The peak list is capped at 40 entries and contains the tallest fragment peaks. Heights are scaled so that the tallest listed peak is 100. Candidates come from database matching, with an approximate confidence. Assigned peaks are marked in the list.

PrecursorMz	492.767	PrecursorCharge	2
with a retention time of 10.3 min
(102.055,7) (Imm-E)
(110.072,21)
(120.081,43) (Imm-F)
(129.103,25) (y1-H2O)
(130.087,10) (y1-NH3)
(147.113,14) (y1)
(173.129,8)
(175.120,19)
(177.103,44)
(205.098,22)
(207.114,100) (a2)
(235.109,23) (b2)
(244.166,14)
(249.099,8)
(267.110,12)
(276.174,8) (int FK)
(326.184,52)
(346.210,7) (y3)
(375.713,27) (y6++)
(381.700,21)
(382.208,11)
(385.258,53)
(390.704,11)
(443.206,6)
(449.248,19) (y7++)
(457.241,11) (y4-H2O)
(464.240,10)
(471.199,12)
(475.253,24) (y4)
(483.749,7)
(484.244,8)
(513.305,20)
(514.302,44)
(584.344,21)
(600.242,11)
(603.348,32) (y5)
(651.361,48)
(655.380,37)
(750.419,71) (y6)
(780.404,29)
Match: SFFKEQAK (0.99)
Modifications: none
Bonds covered: 6 of 7
Precursor neutral mass: 983.519 Da
Order not shown by the fragments: Q6-A7
Apparently also in the isolation window: GFEHEPLR (2+, m/z 492.75): y1 175.12, b2 205.10, y3 385.26, b4 471.20, y4 514.30, b5 600.24, y5 651.36, y6 780.40

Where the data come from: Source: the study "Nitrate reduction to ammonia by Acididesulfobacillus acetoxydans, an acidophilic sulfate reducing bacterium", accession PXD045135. Sample source (organism): Acididesulfobacillus acetoxydans. The peptides result from digestion with trypsin. Mass spectrometer: Orbitrap Exploris 480. Fragmentation method: HCD.